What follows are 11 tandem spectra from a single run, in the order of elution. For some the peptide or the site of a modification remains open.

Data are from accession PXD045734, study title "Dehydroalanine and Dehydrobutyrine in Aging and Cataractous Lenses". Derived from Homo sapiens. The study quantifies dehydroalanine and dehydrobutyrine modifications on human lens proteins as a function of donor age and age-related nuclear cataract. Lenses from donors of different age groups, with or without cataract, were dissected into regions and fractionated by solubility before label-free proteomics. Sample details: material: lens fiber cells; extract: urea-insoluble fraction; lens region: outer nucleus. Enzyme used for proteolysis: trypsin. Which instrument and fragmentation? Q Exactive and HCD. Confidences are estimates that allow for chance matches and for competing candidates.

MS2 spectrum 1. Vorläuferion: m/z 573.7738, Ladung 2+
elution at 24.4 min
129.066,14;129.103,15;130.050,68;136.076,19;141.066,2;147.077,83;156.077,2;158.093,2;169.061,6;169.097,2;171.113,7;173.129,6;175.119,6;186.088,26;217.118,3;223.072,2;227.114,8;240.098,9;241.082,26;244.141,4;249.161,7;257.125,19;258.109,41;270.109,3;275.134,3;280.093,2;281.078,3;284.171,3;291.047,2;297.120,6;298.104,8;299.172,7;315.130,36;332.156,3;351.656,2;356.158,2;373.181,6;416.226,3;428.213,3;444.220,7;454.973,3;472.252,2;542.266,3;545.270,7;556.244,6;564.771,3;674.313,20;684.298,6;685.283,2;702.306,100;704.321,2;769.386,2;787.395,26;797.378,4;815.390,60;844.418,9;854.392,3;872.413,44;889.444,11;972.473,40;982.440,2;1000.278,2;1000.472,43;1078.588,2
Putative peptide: SREAEELGQQ
Conf.: very strong, 99%
Next best: none in contention
Modified residues: none | Share of listed intensity explained: 80% | Measured neutral mass: 1145.533 Da
Peak identities: 147.077 -> y1, 275.134 -> y2, 332.156 -> y3, 244.141 -> b2, 373.181 -> b3, 444.220 -> b4, 702.306 -> b6, 351.656 -> b6²⁺, 815.390 -> b7, 872.413 -> b8, 1000.472 -> b9, 129.066 -> y1-H2O, 130.050 -> y1-NH3, 257.125 -> y2-H2O, 258.109 -> y2-NH3, 315.130 -> y3-NH3, 428.213 -> y4-NH3, 227.114 -> b2-NH3, 356.158 -> b3-NH3, 684.298 -> b6-H2O, 685.283 -> b6-NH3, 797.378 -> b7-H2O, 854.392 -> b8-H2O, 416.226 -> a4, 674.313 -> a6, 787.395 -> a7, 844.418 -> a8, 972.473 -> a9, 564.771 -> precursor-H2O²⁺, 158.093 -> internal GQ-CO, 171.113 -> internal LG, 186.088 -> internal GQ, 299.172 -> internal LGQ

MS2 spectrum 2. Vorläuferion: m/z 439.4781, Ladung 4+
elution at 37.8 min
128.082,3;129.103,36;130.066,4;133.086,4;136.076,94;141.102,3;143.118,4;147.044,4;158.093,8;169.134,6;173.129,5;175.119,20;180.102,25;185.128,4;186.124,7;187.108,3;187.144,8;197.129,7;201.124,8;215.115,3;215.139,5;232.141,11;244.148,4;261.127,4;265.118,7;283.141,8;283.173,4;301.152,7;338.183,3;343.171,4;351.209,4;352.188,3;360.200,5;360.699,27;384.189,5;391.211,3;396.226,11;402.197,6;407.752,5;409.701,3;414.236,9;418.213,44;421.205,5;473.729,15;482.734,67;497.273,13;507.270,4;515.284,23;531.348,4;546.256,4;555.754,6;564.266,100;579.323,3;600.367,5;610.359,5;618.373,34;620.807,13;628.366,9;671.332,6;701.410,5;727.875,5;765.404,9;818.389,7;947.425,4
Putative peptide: TKSPTLQ(deam)FSLESGSSGK
Conf.: very weak, 30%
Next best: none in contention
Measured neutral mass: 1753.883 Da
Peak identities: 564.266 -> y11²⁺, 620.807 -> y12²⁺, 671.332 -> y13²⁺, 414.236 -> b4, 515.284 -> b5, 628.366 -> b6, 129.103 -> y1-H2O, 186.124 -> y2-H2O, 187.108 -> y2-NH3, 555.754 -> y11-NH3²⁺, 396.226 -> b4-H2O, 497.273 -> b5-H2O, 610.359 -> b6-H2O

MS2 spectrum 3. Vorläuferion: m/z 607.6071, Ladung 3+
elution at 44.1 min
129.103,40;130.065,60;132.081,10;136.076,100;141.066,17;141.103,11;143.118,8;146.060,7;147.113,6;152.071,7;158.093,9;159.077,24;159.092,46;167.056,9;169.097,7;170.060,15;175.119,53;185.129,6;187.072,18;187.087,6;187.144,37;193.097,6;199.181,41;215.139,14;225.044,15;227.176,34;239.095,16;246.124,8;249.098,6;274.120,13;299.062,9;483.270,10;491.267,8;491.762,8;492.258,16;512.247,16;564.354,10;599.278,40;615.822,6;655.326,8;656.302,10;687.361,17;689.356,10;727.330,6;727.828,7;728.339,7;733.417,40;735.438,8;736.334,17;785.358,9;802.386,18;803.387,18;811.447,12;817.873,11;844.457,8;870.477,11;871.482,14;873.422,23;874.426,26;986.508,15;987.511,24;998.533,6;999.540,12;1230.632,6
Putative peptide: GEYPRW(diox)NTWSSSYR
Conf.: very weak, 35%
Next best: none in contention
Measured neutral mass: 1819.799 Da
Peak identities: 175.119 -> y1, 512.247 -> y4, 599.278 -> y5, 785.358 -> y6, 736.334 -> y11²⁺, 817.873 -> y12²⁺, 187.072 -> b2, 158.093 -> y1-NH3, 727.330 -> y11-H2O²⁺, 727.828 -> y11-NH3²⁺, 159.077 -> a2, 136.076 -> Y immonium, 159.092 -> W immonium

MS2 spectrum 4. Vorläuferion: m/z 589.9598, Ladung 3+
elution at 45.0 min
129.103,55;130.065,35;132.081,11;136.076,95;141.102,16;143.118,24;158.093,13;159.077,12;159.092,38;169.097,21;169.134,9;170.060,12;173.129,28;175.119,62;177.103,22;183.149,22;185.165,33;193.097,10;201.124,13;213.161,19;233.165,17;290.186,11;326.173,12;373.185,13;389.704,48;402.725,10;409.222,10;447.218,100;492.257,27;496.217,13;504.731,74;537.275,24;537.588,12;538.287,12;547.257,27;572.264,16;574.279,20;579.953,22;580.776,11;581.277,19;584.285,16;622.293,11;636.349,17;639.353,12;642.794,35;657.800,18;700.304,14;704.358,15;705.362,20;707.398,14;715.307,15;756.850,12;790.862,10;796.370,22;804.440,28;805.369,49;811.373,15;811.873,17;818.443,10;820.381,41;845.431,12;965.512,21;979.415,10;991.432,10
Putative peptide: KPIDWGAASPAVQSFR, carrying a potassium ion in place of a proton (+37.956 Da) at an undetermined site
Conf.: weak, 40%
Next best: none in contention
Measured neutral mass: 1766.858 Da
Peak identities: 175.119 -> y1, 409.222 -> y3, 537.275 -> y4, 636.349 -> y5, 804.440 -> y7, 402.725 -> y7²⁺, 715.307 -> y13²⁺, 820.381 -> y15²⁺, 547.257 -> y15³⁺, 158.093 -> y1-NH3, 811.373 -> y15-H2O²⁺, 811.873 -> y15-NH3²⁺, 584.285 -> precursor-NH3³⁺, 159.092 -> W immonium

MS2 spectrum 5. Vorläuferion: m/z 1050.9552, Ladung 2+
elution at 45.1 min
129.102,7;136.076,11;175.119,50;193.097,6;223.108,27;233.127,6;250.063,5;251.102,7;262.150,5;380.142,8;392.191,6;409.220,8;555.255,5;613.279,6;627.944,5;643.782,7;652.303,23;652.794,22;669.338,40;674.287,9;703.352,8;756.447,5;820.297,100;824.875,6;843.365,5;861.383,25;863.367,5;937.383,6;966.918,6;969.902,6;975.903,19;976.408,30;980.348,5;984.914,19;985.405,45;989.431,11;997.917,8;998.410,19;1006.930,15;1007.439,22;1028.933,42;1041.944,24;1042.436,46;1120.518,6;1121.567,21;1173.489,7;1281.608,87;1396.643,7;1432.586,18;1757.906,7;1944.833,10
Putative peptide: unknown
Measured neutral mass: 2099.896 Da

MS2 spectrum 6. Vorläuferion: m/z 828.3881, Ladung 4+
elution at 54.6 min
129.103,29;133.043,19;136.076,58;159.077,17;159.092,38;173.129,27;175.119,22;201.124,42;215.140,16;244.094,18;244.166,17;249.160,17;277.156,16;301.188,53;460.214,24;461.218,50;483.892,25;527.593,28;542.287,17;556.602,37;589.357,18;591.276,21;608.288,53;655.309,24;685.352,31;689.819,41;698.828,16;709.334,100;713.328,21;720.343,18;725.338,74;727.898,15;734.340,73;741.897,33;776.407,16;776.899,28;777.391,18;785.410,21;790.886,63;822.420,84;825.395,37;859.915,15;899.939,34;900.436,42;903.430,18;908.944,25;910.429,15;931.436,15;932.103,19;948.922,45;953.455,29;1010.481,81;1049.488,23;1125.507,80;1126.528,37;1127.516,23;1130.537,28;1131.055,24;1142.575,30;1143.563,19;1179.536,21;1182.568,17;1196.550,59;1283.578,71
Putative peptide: RYRLPS(ph)NVDQSALSC(cam)SLSADGMLTFC(cam)GPK
Conf.: strong, 95%
Next best: none in contention
Modified residues: phosphorylation on S6, carbamidomethylation on C15 and carbamidomethylation on C26 | Share of listed intensity explained: 74% | Measured neutral mass: 3309.523 Da
Peak identities: 244.166 -> y2, 301.188 -> y3, 461.218 -> y4, 608.288 -> y5, 709.334 -> y6, 822.420 -> y7, 953.455 -> y8, 1010.481 -> y9, 1125.507 -> y10, 1196.550 -> y11, 1283.578 -> y12, 589.357 -> b4, 591.276 -> b9²⁺, 655.309 -> b10²⁺, 698.828 -> b11²⁺, 734.340 -> b12²⁺, 790.886 -> b13²⁺, 527.593 -> b13³⁺, 556.602 -> b14³⁺, 1179.536 -> b21²⁺, 129.103 -> y1-H2O, 1049.488 -> b8-NH3, 542.287 -> b9-H3PO4²⁺, 689.819 -> b11-H2O²⁺, 685.352 -> b12-H3PO4²⁺, 725.338 -> b12-H2O²⁺, 741.897 -> b13-H3PO4²⁺, 785.410 -> b14-H3PO4²⁺, 825.395 -> b14-H2O²⁺, 908.944 -> b16-H3PO4²⁺, 948.922 -> b16-H2O²⁺, 1130.537 -> b21-H3PO4²⁺, 159.077 -> internal SA, 173.129 -> internal LS-CO, 201.124 -> internal LS, 215.140 -> internal LT, 244.094 -> internal DQ, 133.043 -> C(cam) immonium, 136.076 -> Y immonium

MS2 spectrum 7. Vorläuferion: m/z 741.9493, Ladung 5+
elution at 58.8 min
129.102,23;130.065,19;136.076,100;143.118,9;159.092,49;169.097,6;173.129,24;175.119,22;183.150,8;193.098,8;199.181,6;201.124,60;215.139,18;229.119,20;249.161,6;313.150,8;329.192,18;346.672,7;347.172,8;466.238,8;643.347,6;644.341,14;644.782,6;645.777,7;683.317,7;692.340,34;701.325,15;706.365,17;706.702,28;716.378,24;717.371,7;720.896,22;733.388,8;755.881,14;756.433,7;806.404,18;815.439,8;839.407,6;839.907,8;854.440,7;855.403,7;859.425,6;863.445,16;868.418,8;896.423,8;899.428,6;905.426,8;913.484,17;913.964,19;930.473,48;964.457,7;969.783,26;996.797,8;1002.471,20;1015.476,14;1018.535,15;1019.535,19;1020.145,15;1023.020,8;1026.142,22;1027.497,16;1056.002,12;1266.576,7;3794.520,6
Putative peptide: VEGGTWAVYERPNFAGYMYILPQGEYPEYQR and a sodium ion in place of a proton (+21.982 Da), position not fixed by the fragments
Conf.: weak, 40%
Next best: none in contention
Measured neutral mass: 3704.710 Da
Peak identities: 175.119 -> y1, 466.238 -> y3, 692.340 -> y5, 346.672 -> y5²⁺, 855.403 -> y6, 644.782 -> y10²⁺, 1002.471 -> y24³⁺, 1026.142 -> y25³⁺, 229.119 -> b2, 701.325 -> b7, 839.407 -> b15²⁺, 683.317 -> b7-H2O, 201.124 -> a2, 136.076 -> Y immonium, 159.092 -> W immonium, 839.907 -> b15²⁺ M+1

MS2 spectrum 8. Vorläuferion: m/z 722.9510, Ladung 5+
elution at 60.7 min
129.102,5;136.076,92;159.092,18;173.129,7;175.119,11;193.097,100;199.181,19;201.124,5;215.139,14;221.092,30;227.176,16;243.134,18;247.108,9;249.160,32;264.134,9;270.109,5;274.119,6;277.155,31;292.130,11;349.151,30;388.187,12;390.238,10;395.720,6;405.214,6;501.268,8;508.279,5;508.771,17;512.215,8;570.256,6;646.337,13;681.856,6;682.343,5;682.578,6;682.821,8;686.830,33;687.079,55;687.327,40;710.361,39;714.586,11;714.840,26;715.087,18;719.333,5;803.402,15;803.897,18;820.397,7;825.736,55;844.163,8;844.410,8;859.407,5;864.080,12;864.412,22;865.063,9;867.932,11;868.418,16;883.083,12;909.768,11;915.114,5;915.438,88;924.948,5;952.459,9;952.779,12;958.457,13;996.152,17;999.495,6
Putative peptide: GYQYLLEPGDFRHWNEWGAFQPQ(deam)MQSLRR
Conf.: moderate, 65%
Next best: GYQYLLEPGDFRHWNEWGAFQPQMQ(deam)SLRR [very weak, 25%]; GYQYLLEPGDFRHWNEWGAFQ(deam)PQMQSLRR [very weak, 10%]
The peaks do not settle the modification site.
Measured neutral mass: 3609.719 Da
Peak identities, taking the likeliest candidate: 175.119 -> y1, 395.720 -> y6²⁺, 508.771 -> y8²⁺, 646.337 -> y10²⁺, 681.856 -> y11²⁺, 710.361 -> y12²⁺, 803.402 -> y13²⁺, 867.932 -> y14²⁺, 924.948 -> y15²⁺, 825.736 -> y19³⁺, 864.080 -> y20³⁺, 883.083 -> y21³⁺, 915.438 -> y22³⁺, 958.457 -> y23³⁺, 996.152 -> y24³⁺, 221.092 -> b2, 349.151 -> b3, 512.215 -> b4, 999.495 -> y8-NH3, 859.407 -> y14-NH3²⁺, 193.097 -> a2, 173.129 -> internal SL-CO, 199.181 -> internal LL-CO, 201.124 -> internal SL, 215.139 -> internal LE-CO, 227.176 -> internal LL, 243.134 -> internal LE, 249.160 -> internal YL-CO, 264.134 -> internal YQ-CO, 270.109 -> internal PGD, 277.155 -> internal YL, 292.130 -> internal YQ, 390.238 -> internal YLL, 405.214 -> internal QYL, 136.076 -> Y immonium, 159.092 -> W immonium, 803.897 -> y13²⁺ M+1, 864.412 -> y20³⁺ M+1

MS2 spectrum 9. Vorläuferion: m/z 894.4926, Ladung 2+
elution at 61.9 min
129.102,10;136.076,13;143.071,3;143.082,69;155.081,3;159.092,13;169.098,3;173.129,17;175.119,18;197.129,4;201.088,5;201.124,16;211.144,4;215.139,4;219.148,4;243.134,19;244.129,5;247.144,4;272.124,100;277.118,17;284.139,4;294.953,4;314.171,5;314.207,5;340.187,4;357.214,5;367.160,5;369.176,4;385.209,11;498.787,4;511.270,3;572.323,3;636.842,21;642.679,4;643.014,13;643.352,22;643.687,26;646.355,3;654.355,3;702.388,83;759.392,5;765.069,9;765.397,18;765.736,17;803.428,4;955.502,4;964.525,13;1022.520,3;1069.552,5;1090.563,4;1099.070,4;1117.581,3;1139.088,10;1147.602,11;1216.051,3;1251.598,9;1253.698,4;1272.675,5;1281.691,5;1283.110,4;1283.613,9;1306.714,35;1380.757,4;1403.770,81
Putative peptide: AAELPPGNYRLVVFEL
Conf.: strong, 90%
Next best: none in contention
Modified residues: none | Share of listed intensity explained: 58% | Measured neutral mass: 1786.971 Da
Peak identities: 1306.714 -> y11, 1403.770 -> y12, 702.388 -> y12²⁺, 143.082 -> b2, 272.124 -> b3, 385.209 -> b4, 1069.552 -> b10, 1281.691 -> b12, 1380.757 -> b13, 243.134 -> y2-H2O, 244.129 -> a3, 357.214 -> a4, 1253.698 -> a12, 155.081 -> internal PG, 201.088 -> internal AE, 211.144 -> internal LP, 219.148 -> internal VF-CO, 247.144 -> internal VF, 277.118 -> internal FE, 314.171 -> internal AEL, 340.187 -> internal ELP, 136.076 -> Y immonium

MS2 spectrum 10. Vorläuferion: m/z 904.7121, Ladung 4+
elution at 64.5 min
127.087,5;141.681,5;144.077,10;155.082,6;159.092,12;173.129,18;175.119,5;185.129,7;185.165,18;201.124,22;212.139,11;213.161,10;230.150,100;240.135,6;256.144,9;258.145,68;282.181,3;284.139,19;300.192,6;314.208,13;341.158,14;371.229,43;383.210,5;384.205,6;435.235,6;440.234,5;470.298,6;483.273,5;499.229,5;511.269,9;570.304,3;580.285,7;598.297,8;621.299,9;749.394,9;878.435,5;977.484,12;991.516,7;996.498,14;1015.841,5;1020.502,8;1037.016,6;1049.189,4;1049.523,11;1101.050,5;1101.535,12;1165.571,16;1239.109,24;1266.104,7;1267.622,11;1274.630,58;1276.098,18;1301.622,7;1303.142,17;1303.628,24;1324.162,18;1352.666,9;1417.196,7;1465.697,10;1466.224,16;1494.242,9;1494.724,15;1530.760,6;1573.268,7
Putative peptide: no peptide assigned
Measured neutral mass: 3614.819 Da

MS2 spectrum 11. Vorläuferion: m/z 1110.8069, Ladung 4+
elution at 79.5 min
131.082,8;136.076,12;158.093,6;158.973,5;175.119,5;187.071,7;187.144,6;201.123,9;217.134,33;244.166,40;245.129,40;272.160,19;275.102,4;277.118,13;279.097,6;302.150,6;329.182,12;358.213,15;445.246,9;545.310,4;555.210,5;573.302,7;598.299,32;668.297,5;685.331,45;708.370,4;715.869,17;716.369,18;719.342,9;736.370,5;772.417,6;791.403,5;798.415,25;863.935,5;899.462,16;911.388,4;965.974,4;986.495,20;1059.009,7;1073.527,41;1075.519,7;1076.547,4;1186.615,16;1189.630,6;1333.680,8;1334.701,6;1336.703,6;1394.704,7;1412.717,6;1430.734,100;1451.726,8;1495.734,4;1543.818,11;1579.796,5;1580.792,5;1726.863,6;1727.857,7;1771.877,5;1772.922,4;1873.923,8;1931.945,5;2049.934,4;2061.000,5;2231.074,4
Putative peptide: (cam)-TLGPFYPSRLFDQFFGEGLFEYDLLPFLSSTISPYYR
Conf.: very weak, 25%
Next best: none in contention
Measured neutral mass: 4439.198 Da
Peak identities: 175.119 -> y1, 598.299 -> y4, 685.331 -> y5, 798.415 -> y6, 899.462 -> y7, 986.495 -> y8, 1073.527 -> y9, 1186.615 -> y10, 1333.680 -> y11, 1430.734 -> y12, 715.869 -> y12²⁺, 1543.818 -> y13, 772.417 -> y13²⁺, 272.160 -> b2, 329.182 -> b3, 573.302 -> b5, 736.370 -> b6, 1076.547 -> b9, 1189.630 -> b10, 1336.703 -> b11, 1451.726 -> b12, 1579.796 -> b13, 1726.863 -> b14, 863.935 -> b14²⁺, 1873.923 -> b15, 965.974 -> b16²⁺, 1059.009 -> b18²⁺, 1727.857 -> b29²⁺, 158.093 -> y1-NH3, 668.297 -> y5-NH3, 1412.717 -> y12-H2O, 131.082 -> a1, 244.166 -> a2, 545.310 -> a5, 708.370 -> a6, 187.071 -> internal GE, 201.123 -> internal LS, 217.134 -> internal PF-CO, 245.129 -> internal PF, 277.118 -> internal FE, 279.097 -> internal YD, 302.150 -> internal GPF, 358.213 -> internal LPF, 445.246 -> internal PFLS, 555.210 -> internal FEYD, 716.369 -> internal PSRLFD, 136.076 -> Y immonium, 1580.792 -> b13 M+1